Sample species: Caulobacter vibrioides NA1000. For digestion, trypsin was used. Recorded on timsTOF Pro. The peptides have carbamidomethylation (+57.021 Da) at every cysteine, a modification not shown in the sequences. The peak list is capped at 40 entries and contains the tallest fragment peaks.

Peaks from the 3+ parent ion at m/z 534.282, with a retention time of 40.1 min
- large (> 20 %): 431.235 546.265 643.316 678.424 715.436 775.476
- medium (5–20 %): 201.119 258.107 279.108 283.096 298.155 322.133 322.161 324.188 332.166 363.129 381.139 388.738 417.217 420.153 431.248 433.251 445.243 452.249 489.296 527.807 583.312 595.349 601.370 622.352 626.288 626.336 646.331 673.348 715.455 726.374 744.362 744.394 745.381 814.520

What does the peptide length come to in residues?
A total of 15 residues.

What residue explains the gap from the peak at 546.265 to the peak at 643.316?
Between the peaks lies a gap of 97.051, matching proline (P), for which the residue mass is 97.053.

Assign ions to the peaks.
y4	431.235
y5	546.265
y6	643.316
y6 2+	322.161
y7	744.362
b3	332.166
b4	445.243
b6	673.348
b7	744.394
y6-NH3	626.288
y12-H2O 2+	626.336
b7-H2O	726.374

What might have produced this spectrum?
LSMIVEALTPDGAQR, probability 99%

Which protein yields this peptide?
Porphobilinogen deaminase (hemC, B8GXG1), residues 267 to 281.